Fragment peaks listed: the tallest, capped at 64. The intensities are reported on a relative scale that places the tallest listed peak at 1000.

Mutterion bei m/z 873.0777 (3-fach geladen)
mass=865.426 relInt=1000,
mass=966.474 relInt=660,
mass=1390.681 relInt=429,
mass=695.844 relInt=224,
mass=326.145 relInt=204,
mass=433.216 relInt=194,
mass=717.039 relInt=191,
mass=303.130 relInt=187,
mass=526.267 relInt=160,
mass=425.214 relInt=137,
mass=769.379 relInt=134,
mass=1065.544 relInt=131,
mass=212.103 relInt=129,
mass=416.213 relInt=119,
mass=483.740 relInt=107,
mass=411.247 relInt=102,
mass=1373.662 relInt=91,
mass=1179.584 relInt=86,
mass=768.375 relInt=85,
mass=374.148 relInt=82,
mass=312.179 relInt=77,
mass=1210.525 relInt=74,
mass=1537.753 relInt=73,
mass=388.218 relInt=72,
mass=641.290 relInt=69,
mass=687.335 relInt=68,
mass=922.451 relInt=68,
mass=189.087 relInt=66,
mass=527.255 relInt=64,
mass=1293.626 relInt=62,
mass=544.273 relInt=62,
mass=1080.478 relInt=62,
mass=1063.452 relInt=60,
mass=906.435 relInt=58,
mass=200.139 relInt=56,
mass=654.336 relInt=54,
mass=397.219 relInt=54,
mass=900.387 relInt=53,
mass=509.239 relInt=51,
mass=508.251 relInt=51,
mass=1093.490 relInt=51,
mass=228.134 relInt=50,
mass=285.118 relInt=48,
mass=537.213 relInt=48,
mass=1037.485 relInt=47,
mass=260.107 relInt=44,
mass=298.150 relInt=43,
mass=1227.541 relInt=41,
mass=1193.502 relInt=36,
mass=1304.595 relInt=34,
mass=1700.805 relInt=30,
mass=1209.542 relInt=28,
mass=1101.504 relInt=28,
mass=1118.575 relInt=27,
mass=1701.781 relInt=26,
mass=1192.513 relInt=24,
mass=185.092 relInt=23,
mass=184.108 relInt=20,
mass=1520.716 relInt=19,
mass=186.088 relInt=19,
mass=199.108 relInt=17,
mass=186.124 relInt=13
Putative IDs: {"TSNLQNMQYFPNNVTPNQDVHR": "99%"}
Formula: C111H169N35O37S; Precursor mass error: -1.0 ppm; Share of listed intensity explained: 88%; Backbone bonds with an ion: 17 of 21; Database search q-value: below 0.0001; Organism: Mus musculus; Observed mass: 2616.211 Da
Fragment annotation: 865.43 y7, 966.47 y8, 1390.68 y12, 695.84 y12²⁺, 326.15 int PNN, 433.22 y7²⁺, 303.13 b3, 526.27 y4, 425.21 int PNNV, 769.38 y13²⁺, 1065.54 y9, 212.10 int PN, 416.21 b4, 483.74 y8²⁺, 411.25 y3, 1373.66 y12-NH3, 1179.58 y10, 768.38 y6, 374.15 int QNM, 312.18 y2, 1210.53 b10-NH3, 1537.75 y13, 388.22 a4, 641.29 b6-NH3, 687.34 y12-NH3²⁺, 189.09 b2, 1293.63 y11, 544.27 b5, 1080.48 b9, 1063.45 b9-NH3, 906.44 y15-NH3²⁺, 200.14 int NL-CO, 654.34 y5, 900.39 b8-NH3, 228.13 int NL, 285.12 b3-H2O, 537.21 int NMQY, 1037.49 y17²⁺, 260.11 int MQ, 1227.54 b10, 1700.81 y14, 1209.54 b10-H2O, 1101.50 y18²⁺, 184.11 int PN-CO, 1520.72 y13-NH3, 199.11 int TP

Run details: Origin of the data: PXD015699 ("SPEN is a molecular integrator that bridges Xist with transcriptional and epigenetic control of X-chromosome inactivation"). The sample comes from Mus musculus. Sample details: material: nuclear extract; extract: GFP-trap immunoprecipitate. Digestion: trypsin. The peptide ions were fragmented by HCD; the mass spectrometer was Q Exactive HF-X.